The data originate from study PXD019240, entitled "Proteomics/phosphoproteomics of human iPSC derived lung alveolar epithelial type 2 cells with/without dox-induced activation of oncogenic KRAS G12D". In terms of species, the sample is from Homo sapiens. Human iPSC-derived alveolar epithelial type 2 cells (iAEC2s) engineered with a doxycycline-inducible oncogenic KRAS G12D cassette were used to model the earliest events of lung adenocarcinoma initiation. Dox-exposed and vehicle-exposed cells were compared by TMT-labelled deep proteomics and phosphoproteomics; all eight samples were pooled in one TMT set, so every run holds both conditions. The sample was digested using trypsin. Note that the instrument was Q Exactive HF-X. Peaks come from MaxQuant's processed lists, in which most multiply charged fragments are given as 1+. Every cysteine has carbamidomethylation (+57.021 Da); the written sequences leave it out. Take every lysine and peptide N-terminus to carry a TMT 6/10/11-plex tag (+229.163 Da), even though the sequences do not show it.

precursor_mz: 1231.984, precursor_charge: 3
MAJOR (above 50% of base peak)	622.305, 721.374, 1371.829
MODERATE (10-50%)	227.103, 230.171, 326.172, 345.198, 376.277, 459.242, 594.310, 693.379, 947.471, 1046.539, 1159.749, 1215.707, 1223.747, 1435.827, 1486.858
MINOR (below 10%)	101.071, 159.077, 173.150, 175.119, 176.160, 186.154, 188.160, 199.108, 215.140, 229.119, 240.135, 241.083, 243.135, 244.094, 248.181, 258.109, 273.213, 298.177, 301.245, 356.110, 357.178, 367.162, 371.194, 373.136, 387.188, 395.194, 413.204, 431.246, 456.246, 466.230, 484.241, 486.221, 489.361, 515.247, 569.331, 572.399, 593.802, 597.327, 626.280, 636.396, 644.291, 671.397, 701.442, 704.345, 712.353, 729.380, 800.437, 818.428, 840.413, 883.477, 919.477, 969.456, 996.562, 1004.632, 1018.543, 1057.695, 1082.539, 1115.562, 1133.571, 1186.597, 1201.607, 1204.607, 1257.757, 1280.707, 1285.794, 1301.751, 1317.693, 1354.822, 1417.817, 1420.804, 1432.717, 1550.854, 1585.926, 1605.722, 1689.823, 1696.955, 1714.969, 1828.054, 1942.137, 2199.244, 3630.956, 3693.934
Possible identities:
1. DNYVPEVSALDQEIIEVDPDTKEM[+15.9949]LK (0.99)
Mods: oxidation on M24
Chemical formula: C154[13C]12H268N33[15N]3O55S
Theoretical neutral mass: 3692.9315 Da
Bonds covered: 18 of 25
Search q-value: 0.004
From protein: Small ribosomal subunit protein eS17 (RPS17, P08708)
Location: 82-107
Organism: Homo sapiens
Precursor neutral mass: 3692.930 Da
Stretches of unproven order: Q12-E13, I14-V17, P19-D20, T21-E23
Assignments: 101.071 -> imm Q | 159.077 -> internal SA | 199.108 -> internal PE-CO | 215.140 -> internal EI-CO | 227.103 -> internal PE | 229.119 -> internal EV | 230.171 -> intact tag | 243.135 -> internal EI | 244.094 -> internal DQ | 258.109 -> internal QE | 326.172 -> internal VPE | 345.198 -> b1 | 357.178 -> internal LDQ | 371.194 -> internal QEI | 373.136 -> internal DQE | 376.277 -> y1 | 387.188 -> internal EVSA | 413.204 -> internal PEVS | 431.246 -> a2 | 459.242 -> b2 | 484.241 -> internal PEVSA | 486.221 -> internal LDQE | 489.361 -> y2 | 572.399 -> y3-CH4SO | 594.310 -> a3 | 597.327 -> internal PEVSAL | 622.305 -> b3 | 636.396 -> y3 | 671.397 -> internal PDTK | 693.379 -> a4 | 701.442 -> y4-CH4SO | 704.345 -> b4-NH3 | 721.374 -> b4 | 800.437 -> internal PDTKE | 818.428 -> b5 | 919.477 -> a6 | 947.471 -> b6 | 1018.543 -> a7 | 1046.539 -> b7 | 1115.562 -> b8-H2O | 1133.571 -> b8 | 1159.749 -> y6-CH4SO | 1186.597 -> b9-H2O | 1204.607 -> b9 | 1223.747 -> y6 | 1317.693 -> b10 | 1371.829 -> y8-CH4SO | 1417.817 -> y8-H2O | 1432.717 -> b11 | 1435.827 -> y8 | 1486.858 -> y9-CH4SO | 1550.854 -> y9 | 1585.926 -> y10-CH4SO | 1689.823 -> b13 | 1714.969 -> y11-CH4SO | 1828.054 -> y12-CH4SO | 3693.934 -> p